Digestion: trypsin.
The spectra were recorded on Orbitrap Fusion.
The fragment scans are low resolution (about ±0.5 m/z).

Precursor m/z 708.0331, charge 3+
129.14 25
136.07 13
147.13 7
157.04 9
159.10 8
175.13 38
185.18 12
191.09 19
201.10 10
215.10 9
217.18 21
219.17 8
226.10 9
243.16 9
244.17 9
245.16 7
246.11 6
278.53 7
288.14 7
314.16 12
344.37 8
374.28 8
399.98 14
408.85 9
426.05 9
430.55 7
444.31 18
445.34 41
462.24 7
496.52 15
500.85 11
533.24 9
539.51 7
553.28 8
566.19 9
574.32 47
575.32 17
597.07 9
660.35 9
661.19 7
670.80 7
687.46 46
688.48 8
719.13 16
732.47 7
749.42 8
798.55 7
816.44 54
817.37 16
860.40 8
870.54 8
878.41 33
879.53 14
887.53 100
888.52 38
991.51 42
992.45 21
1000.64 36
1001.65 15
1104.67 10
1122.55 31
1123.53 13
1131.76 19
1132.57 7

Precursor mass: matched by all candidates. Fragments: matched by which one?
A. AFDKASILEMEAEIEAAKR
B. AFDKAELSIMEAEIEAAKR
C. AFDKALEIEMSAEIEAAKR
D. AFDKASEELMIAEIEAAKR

AFDKASEELMIAEIEAAKR, option D. Looking at matched b and y ions, we get 15 for A, 15 for B, 16 for C and 23 for D.

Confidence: very strong
What each peak is: y1+ = 175.13, a2+ = 191.09, b2-H2O+ = 201.10, b2+ = 219.17, y6++ = 344.37, y3+ = 374.28, y7++ = 408.85, y8++ or b4-H2O+ = 444.31, y4+ = 445.34, b4+ = 462.24, b9++ = 496.52, y9++ = 500.85, b5+ = 533.24, y5+ = 574.32, y5+ isotope = 575.32, y16+++ = 597.07, y6+ = 687.46, y6+ isotope = 688.48, b7-NH3+ = 732.47, b7+ = 749.42, y7-H2O+ = 798.55, y7+ = 816.44, y7+ isotope = 817.37, b8-H2O+ = 860.40, y8-NH3+ = 870.54, b8+ = 878.41, b8+ isotope = 879.53, y8+ = 887.53, y8+ isotope = 888.52, b9+ = 991.51, b9+ isotope = 992.45, y9+ = 1000.64, y9+ isotope = 1001.65, b10+ = 1122.55, b10+ isotope = 1123.53, y10+ = 1131.76, y10+ isotope = 1132.57